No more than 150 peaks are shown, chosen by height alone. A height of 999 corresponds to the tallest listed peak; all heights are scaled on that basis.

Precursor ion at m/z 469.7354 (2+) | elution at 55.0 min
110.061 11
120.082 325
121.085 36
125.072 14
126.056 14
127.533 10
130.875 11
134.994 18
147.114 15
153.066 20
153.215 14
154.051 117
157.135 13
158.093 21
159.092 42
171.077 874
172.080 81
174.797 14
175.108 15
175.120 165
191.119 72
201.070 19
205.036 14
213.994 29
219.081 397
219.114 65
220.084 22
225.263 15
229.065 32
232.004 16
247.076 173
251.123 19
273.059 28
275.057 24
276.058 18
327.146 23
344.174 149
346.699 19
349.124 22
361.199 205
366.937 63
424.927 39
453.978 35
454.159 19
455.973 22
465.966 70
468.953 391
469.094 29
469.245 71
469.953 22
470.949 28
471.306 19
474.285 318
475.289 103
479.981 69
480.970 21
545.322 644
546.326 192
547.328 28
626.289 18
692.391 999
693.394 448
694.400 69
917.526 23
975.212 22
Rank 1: N[Deamidated]MFAIWR 0.99
Formula: C44H63N11O10S
Mass error: +8.8 ppm
Matched intensity: 65%
Bond coverage: 5 of 6
Species: Homo sapiens
Neutral mass: 937.456 Da
Order taken from the database: N1-M2
Peaks accounted for:
* 175.120 = y1 +R
* 361.199 = y2 +W
* 474.285 = y3 +I
* 545.322 = y4 +A
* 692.391 = y5 +F
* 346.699 = y5++
* 247.076 = b2 +N[Deamidated]M
* 158.093 = y1-NH3
* 344.174 = y2-NH3
* 229.065 = b2-H2O
* 219.081 = a2
* 191.119 = internal-FA-CO
* 219.114 = internal-FA
* 120.082 = imm F
* 159.092 = imm W
* 121.085 = imm F iso1
* 220.084 = a2 iso1
* 475.289 = y3 iso1
* 546.326 = y4 iso1
* 547.328 = y4 iso2
* 693.394 = y5 iso1
* 694.400 = y5 iso2

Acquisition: The sample was taken from Homo sapiens. The digestion used trypsin. MS/MS fragmentation: HCD.